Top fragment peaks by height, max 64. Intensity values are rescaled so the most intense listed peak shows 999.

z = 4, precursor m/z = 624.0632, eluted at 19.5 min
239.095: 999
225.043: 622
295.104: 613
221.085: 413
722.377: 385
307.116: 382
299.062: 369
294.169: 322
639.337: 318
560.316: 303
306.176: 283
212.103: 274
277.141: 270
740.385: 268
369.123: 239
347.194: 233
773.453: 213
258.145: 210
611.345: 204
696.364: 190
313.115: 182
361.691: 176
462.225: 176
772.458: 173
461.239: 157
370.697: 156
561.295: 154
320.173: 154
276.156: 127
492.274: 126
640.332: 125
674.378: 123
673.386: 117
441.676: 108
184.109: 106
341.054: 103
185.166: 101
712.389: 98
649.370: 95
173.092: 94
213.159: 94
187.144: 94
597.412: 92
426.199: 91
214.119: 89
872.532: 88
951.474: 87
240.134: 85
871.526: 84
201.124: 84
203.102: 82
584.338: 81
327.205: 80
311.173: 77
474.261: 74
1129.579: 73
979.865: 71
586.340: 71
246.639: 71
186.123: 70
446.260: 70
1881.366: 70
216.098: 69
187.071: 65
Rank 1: HRPTFTPNVDM(ox)GDHVVIVNAEK at M+1
Assignment confidence: 35%
Could also be: HRPTFTPN(deam)VDM(ox)GDHVVIVNAEK, probability 25%; HRPTFTPNVDM(ox)GDHVVIVN(deam)AEK, probability 15%
Neutral mass: 2492.224 Da (M+1 peak)
Ion assignments, taking the likeliest candidate: b(4)²⁺ at 246.639 | y(2)-H2O at 258.145 | y(2) at 276.156 | b(2)-NH3 at 277.141 | b(2) at 294.169 | PNV internal at 311.173 | b(5)²⁺ at 320.173 | IVN internal at 327.205 | y(3) at 347.194 | b(6)-H2O²⁺ at 361.691 | b(6)²⁺ at 370.697 | PNVD internal at 426.199 | y(4) at 461.239 | b(4)-H2O at 474.261 | b(4) at 492.274 | a(5) at 611.345 | b(5) at 639.337 | y(6) at 673.386 | a(6) at 712.389 | b(6)-H2O at 722.377 | b(6) at 740.385 | y(7) at 772.458 | y(8) at 871.526 | y(8) M+1 at 872.532 | b(8) at 951.474

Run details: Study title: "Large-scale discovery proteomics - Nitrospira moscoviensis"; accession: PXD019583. Origin (species): Nitrospira moscoviensis. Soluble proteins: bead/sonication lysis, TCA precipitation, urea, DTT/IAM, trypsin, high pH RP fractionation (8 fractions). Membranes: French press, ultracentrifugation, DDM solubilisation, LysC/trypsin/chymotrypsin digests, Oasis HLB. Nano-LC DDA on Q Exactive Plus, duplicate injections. Conditions of this sample: strain: M-1; genome: NZ_CP011801.1; material: cells; medium: NOB mineral salts medium with nitrite; setting: membrane bioreactor, steady state; extract: membrane protein fraction (DDM solubilised). Protease: trypsin.